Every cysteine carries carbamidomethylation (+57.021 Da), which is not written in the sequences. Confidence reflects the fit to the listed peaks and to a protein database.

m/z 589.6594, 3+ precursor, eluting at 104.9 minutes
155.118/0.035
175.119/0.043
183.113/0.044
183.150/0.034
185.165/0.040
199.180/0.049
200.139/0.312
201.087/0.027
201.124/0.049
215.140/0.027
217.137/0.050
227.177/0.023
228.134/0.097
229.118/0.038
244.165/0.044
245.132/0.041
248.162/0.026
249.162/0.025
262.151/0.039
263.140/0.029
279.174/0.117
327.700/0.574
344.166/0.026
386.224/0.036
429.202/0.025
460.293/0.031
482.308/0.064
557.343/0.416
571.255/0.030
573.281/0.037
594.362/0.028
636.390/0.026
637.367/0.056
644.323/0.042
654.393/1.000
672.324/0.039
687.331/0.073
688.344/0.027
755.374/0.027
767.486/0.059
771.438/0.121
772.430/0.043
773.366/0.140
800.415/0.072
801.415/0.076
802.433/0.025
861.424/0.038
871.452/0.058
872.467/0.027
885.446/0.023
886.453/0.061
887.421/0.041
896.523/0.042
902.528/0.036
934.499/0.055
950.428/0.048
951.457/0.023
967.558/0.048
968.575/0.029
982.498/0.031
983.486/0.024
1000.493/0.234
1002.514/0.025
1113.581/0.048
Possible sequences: {"NITDKDIAEIPPLTAR": "very high"}
Monoisotopic mass: 1765.9574 Da | Bond coverage: 9 of 15 | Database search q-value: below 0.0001 | Protein: Outer membrane protein c (oprC, O66812) | Organism: Aquifex aeolicus
Annotated peaks:
155.118/0.035 (?)
175.119/0.043 (y1+)
183.113/0.044 (?)
183.150/0.034 (?)
185.165/0.040 (?)
199.180/0.049 (?)
200.139/0.312 (a2+)
201.087/0.027 (internal-AE)
201.124/0.049 (internal-DI-CO)
215.140/0.027 (internal-IT)
217.137/0.050 (?)
227.177/0.023 (?)
228.134/0.097 (b2+)
229.118/0.038 (internal-DI)
244.165/0.044 (?)
245.132/0.041 (?)
248.162/0.026 (?)
249.162/0.025 (?)
262.151/0.039 (?)
263.140/0.029 (?)
279.174/0.117 (y5++)
327.700/0.574 (y6++)
344.166/0.026 (b6++)
386.224/0.036 (?)
429.202/0.025 (internal-DIAE)
460.293/0.031 (y4+)
482.308/0.064 (?)
557.343/0.416 (y5+)
571.255/0.030 (?)
573.281/0.037 (?)
594.362/0.028 (?)
636.390/0.026 (y6-H2O+)
637.367/0.056 (y6-NH3+)
644.323/0.042 (?)
654.393/1.000 (y6+)
672.324/0.039 (?)
687.331/0.073 (b6+)
688.344/0.027 (?)
755.374/0.027 (?)
767.486/0.059 (?)
771.438/0.121 (?)
772.430/0.043 (?)
773.366/0.140 (?)
800.415/0.072 (b7+)
801.415/0.076 (?)
802.433/0.025 (?)
861.424/0.038 (?)
871.452/0.058 (b8+)
872.467/0.027 (?)
885.446/0.023 (?)
886.453/0.061 (?)
887.421/0.041 (?)
896.523/0.042 (y8+)
902.528/0.036 (?)
934.499/0.055 (?)
950.428/0.048 (?)
951.457/0.023 (?)
967.558/0.048 (y9+)
968.575/0.029 (?)
982.498/0.031 (?)
983.486/0.024 (?)
1000.493/0.234 (b9+)
1002.514/0.025 (?)
1113.581/0.048 (b10+)

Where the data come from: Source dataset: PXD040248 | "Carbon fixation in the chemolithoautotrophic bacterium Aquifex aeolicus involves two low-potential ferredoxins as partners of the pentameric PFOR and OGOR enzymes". The specimen is from Aquifex aeolicus. Sample details: strain: VF5; material: cells; medium: SME mineral medium with thiosulfate under H2/CO2; time: late exponential phase; extract: total protein extract (5% SDS), S-Trap digestion. The proteins were cleaved with trypsin. Acquisition: HCD on Q Exactive.